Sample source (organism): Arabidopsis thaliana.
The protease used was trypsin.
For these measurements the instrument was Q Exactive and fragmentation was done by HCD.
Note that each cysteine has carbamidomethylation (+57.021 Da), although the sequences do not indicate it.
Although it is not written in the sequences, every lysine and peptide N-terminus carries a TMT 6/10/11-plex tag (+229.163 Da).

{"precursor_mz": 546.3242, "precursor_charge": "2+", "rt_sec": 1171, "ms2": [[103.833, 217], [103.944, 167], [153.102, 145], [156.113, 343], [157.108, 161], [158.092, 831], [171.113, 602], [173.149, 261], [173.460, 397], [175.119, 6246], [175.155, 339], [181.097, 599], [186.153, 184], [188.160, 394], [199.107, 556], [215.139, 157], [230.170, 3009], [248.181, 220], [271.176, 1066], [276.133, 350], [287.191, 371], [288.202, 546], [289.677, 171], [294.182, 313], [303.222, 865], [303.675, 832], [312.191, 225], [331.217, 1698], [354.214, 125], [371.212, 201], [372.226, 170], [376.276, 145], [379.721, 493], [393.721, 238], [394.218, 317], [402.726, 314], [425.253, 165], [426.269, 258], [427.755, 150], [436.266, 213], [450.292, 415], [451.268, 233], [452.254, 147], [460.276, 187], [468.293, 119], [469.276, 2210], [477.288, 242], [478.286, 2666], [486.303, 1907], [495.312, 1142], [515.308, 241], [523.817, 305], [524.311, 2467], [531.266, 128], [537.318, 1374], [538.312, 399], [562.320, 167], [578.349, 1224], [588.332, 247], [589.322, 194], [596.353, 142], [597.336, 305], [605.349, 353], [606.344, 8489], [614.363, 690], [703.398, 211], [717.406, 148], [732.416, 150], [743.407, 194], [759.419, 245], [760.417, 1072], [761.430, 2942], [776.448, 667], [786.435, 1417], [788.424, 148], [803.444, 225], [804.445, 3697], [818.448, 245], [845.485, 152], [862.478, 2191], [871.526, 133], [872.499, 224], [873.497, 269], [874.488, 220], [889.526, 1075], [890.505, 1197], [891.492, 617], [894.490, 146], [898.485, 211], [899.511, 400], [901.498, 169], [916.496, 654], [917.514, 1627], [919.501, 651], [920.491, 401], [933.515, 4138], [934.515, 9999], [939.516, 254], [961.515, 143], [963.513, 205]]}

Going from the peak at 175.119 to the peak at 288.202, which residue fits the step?
The spacing of 113.083 matches leucine or isoleucine (L/I), whose residue mass is 113.084.

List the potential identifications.
TFQPTIR
How sure: 99%
Other contenders: none

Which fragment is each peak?
y1-H2O = 157.108, y1-NH3 = 158.092, PT-CO internal = 171.113, y1 = 175.119, PT-H2O internal = 181.097, PT internal = 199.107, TI internal = 215.139, whole tag = 230.170, y2-NH3 = 271.176, FQ internal = 276.133, y2 = 288.202, PTI-H2O internal = 294.182, a1 = 303.222, PTI internal = 312.191, b1 = 331.217, y3-NH3 = 372.226, a2 = 450.292, b2-H2O = 460.276, y4-H2O = 468.293, y4-NH3 = 469.276, b2 = 478.286, y4 = 486.303, precursor-H2O 2+ = 537.318, a3 = 578.349, b3-H2O = 588.332, b3-NH3 = 589.322, y5-H2O = 596.353, y5-NH3 = 597.336, b3 = 606.344, y5 = 614.363, b4 = 703.398, y6 = 761.430, a5 = 776.448, b5-H2O = 786.435, b5 = 804.445, b6-H2O = 899.511

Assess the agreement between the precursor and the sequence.
The computed m/z is 546.3242; the error is therefore +0.1 ppm.